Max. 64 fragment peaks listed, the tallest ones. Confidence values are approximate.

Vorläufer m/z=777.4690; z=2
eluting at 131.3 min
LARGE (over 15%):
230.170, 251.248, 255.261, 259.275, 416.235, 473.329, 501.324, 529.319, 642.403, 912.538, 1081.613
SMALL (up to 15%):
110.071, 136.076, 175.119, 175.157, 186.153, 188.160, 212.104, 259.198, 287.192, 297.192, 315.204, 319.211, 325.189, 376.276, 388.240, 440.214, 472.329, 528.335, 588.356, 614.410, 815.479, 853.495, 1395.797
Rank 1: (tmt)-GEIIPGGLDPK(tmt)
P(correct): 0.99
Elemental formula: C65[13C]8H122N14[15N]2O20
Theoretical neutral mass: 1552.9230 Da
Error: +0.3 ppm
Intensity explained: 73%
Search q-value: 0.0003
Source protein: 2-oxoisovalerate dehydrogenase subunit alpha (MGAL_10B037925, A0A8B6FVV4)
Position in protein: 69-79
Measured neutral mass: 1552.923 Da
Stretches of unproven order: none
Assigned peaks:
  376.276 y1
  473.329 y2
  588.356 y3
  815.479 y6
  912.538 y7
  287.192 b1
  416.235 b2
  529.319 b3
  642.403 b4
  853.495 b7
  1081.613 b9
  259.198 a1
  388.240 a2
  501.324 a3
  614.410 a4
  212.104 int. PGG
  325.189 int. IPGG
  440.214 int. PGGLD
  230.170 tag ion

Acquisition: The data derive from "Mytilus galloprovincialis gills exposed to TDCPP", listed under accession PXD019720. The sample comes from Mytilus galloprovincialis. Recorded for this sample: run type: fraction series; material: gills; mixed conditions: control, solvent control (acetone) and TDCPP 10 µg/L at 7 and 28 days; extract: high pH reversed-phase peptide fraction; fraction: fraction 4. The protease used was trypsin. The spectra were recorded on LTQ Orbitrap Elite.